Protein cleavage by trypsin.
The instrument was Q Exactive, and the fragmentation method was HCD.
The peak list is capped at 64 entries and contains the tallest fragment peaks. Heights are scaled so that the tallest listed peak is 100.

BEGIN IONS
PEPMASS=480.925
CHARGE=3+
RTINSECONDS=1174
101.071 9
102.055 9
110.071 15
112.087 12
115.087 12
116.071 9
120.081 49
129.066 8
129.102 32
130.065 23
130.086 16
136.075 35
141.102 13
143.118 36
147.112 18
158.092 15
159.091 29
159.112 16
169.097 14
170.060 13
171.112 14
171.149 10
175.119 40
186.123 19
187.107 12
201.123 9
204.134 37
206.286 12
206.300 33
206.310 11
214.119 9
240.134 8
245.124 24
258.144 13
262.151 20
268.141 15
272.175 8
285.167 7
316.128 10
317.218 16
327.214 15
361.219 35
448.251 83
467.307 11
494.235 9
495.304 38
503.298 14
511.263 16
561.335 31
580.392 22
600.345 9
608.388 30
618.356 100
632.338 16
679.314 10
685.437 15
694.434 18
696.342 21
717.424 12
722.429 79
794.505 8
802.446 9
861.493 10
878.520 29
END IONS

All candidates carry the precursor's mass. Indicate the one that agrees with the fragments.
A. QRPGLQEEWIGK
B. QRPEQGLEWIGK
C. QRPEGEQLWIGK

B, sequence QRPEQGLEWIGK. Matched fragment ions of the b and y series: 7 for A, 10 for B and 7 for C.

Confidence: secure, 99%
Annotated peaks:
| m/z | ion |
|---|---|
| 204.134 | y2 |
| 129.102 | y1-H2O |
| 159.091 | W immonium |
| 696.342 | b6 |
| 186.123 | y2-H2O |
| 147.112 | y1 |
| 159.112 | y3 2+ |
| 130.086 | y1-NH3 |
| 511.263 | b4 |
| 632.338 | y5 |
| 317.218 | y3 |
| 268.141 | b2-NH3 |
| 503.298 | y4 |
| 187.107 | y2-NH3 |
| 112.087 | R-NH3 immonium |
| 679.314 | b6-NH3 |
| 102.055 | E immonium |
| 802.446 | y7 |
| 101.071 | a1 |
| 494.235 | b4-NH3 |
| 285.167 | b2 |